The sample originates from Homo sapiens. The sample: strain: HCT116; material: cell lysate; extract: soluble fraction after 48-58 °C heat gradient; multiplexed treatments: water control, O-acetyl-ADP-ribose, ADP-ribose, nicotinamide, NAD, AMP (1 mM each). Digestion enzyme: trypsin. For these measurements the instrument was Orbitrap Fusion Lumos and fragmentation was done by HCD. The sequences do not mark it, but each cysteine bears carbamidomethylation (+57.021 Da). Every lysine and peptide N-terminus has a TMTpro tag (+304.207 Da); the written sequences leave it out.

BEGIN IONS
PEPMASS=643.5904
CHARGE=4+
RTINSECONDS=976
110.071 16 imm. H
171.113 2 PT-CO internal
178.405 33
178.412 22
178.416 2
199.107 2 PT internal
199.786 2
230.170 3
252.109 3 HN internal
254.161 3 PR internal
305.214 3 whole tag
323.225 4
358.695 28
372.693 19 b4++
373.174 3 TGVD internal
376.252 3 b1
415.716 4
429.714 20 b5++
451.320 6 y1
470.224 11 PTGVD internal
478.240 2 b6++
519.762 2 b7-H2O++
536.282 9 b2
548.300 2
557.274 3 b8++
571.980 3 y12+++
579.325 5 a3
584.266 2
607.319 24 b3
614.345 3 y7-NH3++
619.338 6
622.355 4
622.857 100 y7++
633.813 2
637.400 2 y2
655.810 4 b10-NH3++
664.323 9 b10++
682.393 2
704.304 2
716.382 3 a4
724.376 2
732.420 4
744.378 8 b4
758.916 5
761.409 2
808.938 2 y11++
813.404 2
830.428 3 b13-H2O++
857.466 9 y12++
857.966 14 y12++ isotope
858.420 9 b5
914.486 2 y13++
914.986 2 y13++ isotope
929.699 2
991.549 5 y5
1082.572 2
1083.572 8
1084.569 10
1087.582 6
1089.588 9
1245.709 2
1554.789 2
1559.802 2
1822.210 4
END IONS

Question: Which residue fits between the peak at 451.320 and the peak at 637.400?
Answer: The gap comes to 186.080. The residue that fits is tryptophan (W), residue mass 186.079.

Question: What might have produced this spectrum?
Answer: {"ACAHNPTGVDPRPEQWK": "secure, 99%"}